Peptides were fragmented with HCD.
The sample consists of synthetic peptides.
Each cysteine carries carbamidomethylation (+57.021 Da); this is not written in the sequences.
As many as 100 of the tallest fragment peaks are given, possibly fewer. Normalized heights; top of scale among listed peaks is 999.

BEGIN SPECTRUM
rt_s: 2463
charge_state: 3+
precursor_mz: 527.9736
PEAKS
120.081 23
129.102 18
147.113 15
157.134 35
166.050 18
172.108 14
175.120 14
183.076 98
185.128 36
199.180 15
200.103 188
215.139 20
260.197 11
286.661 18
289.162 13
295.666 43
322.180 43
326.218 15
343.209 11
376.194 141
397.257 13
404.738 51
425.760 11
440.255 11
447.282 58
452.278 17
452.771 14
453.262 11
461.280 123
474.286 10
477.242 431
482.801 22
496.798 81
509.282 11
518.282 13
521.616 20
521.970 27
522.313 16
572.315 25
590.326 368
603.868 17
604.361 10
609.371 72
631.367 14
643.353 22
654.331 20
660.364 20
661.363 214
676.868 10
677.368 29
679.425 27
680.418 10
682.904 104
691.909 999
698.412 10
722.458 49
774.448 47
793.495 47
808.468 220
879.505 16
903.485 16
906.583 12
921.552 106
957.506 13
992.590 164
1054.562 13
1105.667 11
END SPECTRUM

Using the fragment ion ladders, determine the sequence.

The precursor is at m/z 527.9736, its charge is 3+, and its neutral mass is 1580.899 Da.

y series | from C-terminus | start H2O + H+ (19.018):
y1 175.120: +156.102 = R
y2 289.162: +114.042 = N
y3 376.194: +87.032 = S
y4 477.242: +101.048 = T
y5 590.326: +113.084 = L/I
y6 661.363: +71.037 = A
y7 774.448: +113.085 = L/I
y8 903.485: +129.037 = E
Whole peptide (MH+) minus the last y ion: 678.42 = an open gap

In the b series, reading runs from the N-terminus and begins at a proton (1.007):
b2 200.103: +199.096 = possibly A + Q (order not shown)
b4 453.262: +253.159 = possibly P + R (order not shown)
b6 679.425: +226.163 = perhaps L/I + L/I
b7 808.468: +129.043 = E
b8 921.552: +113.084 = L/I
b9 992.590: +71.038 = A
b10 1105.667: +113.077 = L/I

The steps fix [199.096 Da][253.159 Da][226.163 Da]ELALTSNR, where a mass stands for residues that they leave open. Any L could be I.

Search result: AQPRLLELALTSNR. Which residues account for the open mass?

199.096 Da is AQ, whose residues add up to 199.096.
253.159 Da is PR, whose residues add up to 253.154.
226.163 Da is LL, whose residues add up to 226.168.
The whole peptide comes to 1580.900 Da, against 1580.899 measured.

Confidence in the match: 0.99
Ion assignments: 691.909: y12(2+); 477.242: y4; 590.326: y5; 808.468: b7; 661.363: y6; 200.103: b2; 992.590: b9; 376.194: y3; 461.280: b8(2+); 921.552: b8; 682.904: y12-H2O(2+); 183.076: b2-NH3; 496.798: b9(2+); 609.371: internal-PRLLE; 404.738: b7(2+); 722.458: internal-PRLLEL; 774.448: y7; 322.180: y6-H2O(2+); 295.666: y5(2+); 185.128: internal-LA; 157.134: internal-LA-CO; 521.970: precursor-H2O(3+); 679.425: b6; 572.315: y5-H2O; 643.353: y6-H2O; 215.139: internal-LT; 286.661: y5-H2O(2+); 452.278: b8-H2O(2+); 603.868: b11(2+); 903.485: y8; 172.108: a2; 452.771: b8-NH3(2+); 175.120: y1; 289.162: y2; 1105.667: b10; 453.262: b4